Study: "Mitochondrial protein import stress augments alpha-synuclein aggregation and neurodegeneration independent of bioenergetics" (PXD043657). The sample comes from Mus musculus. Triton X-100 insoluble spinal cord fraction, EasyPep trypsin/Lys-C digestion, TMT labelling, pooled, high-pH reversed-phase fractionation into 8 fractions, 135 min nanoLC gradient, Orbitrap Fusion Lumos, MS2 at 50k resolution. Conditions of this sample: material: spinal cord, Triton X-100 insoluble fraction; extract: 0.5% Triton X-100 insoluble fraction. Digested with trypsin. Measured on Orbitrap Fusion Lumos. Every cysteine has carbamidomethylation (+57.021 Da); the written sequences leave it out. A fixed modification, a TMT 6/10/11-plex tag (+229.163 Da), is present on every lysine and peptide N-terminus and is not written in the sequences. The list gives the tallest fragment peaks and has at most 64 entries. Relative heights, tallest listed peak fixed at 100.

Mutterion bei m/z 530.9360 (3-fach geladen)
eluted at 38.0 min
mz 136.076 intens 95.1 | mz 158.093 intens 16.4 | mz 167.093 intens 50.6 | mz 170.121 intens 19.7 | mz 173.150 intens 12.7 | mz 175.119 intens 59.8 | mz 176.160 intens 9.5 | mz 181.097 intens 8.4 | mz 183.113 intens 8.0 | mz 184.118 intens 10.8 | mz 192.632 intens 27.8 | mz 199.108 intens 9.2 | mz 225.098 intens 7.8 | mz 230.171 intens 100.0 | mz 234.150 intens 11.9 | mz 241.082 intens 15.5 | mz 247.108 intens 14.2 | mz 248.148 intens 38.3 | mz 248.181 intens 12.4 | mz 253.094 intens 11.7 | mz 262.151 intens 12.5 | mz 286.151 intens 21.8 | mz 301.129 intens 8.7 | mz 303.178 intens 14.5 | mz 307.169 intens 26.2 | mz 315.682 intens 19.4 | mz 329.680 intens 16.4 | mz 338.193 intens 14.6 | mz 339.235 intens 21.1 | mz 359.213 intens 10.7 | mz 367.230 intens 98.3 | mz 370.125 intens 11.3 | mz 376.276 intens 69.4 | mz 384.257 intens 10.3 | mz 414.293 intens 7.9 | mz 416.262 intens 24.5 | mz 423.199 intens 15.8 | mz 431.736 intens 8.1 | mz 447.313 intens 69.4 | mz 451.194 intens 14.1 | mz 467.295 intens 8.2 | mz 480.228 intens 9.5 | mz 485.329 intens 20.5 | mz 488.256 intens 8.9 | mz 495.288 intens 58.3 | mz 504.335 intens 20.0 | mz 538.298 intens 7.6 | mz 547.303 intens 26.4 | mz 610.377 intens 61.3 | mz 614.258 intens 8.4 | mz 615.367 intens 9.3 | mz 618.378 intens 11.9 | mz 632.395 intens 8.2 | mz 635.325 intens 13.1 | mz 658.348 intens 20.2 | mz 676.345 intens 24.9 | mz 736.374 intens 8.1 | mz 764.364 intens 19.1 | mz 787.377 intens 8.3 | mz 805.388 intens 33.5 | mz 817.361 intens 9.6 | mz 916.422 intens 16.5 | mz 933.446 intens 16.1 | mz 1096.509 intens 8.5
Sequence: HQYQEEMIQR
Est. probability: 99%
Modified residues: only the fixed ones; Elemental formula: C65[13C]4H108N19[15N]O21S; Bonds covered: 9 of 9; Protein match: OTU domain-containing protein 7B (Otud7b, B2RUR8); Residues: 622-631; Protein's organism: Mus musculus; Precursor neutral mass: 1589.786 Da; Stretches of unproven order: none
Identified fragments: 136.076 imm Y, 158.093 y1-NH3, 175.119 y1, 184.118 b1^2+, 230.171 tag ion, 248.148 b2^2+, 286.151 y2-NH3, 303.178 y2, 329.680 b3^2+, 339.235 a1, 367.230 b1, 416.262 y3, 467.295 a2, 495.288 b2, 547.303 y4, 658.348 b3, 676.345 y5, 787.377 y6-H2O, 805.388 y6, 916.422 y7-NH3, 933.446 y7, 1096.509 y8